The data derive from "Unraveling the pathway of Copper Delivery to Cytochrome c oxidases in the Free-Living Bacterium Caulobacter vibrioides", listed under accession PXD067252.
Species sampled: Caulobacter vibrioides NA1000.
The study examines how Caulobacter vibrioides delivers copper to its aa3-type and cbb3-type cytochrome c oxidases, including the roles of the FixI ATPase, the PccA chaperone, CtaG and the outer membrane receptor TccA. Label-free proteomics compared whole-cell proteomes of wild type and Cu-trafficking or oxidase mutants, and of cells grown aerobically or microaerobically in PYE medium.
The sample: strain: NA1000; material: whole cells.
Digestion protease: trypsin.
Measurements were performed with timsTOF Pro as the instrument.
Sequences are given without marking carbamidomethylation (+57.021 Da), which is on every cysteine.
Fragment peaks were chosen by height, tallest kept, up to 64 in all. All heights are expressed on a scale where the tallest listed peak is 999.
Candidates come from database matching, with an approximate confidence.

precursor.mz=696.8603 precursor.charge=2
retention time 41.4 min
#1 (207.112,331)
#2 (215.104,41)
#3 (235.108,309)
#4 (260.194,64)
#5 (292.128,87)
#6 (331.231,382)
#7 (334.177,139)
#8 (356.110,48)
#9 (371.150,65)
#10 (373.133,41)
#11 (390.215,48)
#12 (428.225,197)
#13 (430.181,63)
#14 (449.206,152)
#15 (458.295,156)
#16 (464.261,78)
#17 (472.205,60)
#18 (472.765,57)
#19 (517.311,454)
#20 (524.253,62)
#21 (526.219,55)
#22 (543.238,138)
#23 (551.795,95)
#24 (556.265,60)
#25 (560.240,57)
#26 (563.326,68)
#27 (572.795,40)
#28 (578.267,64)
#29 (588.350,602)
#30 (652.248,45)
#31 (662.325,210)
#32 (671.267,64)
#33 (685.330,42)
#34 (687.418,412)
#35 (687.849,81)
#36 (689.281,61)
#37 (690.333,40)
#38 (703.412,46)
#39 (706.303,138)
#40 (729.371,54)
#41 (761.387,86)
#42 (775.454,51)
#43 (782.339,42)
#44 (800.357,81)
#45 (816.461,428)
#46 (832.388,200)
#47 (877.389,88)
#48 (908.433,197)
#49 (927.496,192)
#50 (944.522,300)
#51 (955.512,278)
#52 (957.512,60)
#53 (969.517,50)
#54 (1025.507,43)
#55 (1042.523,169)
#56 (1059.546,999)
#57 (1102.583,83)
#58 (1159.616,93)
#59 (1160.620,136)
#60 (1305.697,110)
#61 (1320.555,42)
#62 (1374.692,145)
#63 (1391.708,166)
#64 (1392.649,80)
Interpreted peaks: 260.19 -> y2, 331.23 -> y3, 517.31 -> y4, 588.35 -> y5, 687.42 -> y6, 816.46 -> y7, 944.52 -> y8, 472.77 -> y8++, 1059.55 -> y9, 1305.70 -> y11, 235.11 -> b2, 334.18 -> b3, 449.21 -> b4, 706.30 -> b6, 927.50 -> y8-NH3, 1042.52 -> y9-NH3, 560.24 -> b5-NH3, 689.28 -> b6-NH3, 207.11 -> a2, 687.85 -> prec-H2O++, 215.10 -> int VD, 373.13 -> int DQE, 472.21 -> int VDQE
Leading candidate: SFVDQEVAWALK
Certainty: 99%
Modified residues: none | Molecular formula: C65H97N15O19 | Share of listed intensity explained: 60% | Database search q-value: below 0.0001 | Taxon: Caulobacter vibrioides | Observed mass: 1391.706 Da | Stretches of unproven order: L11-K12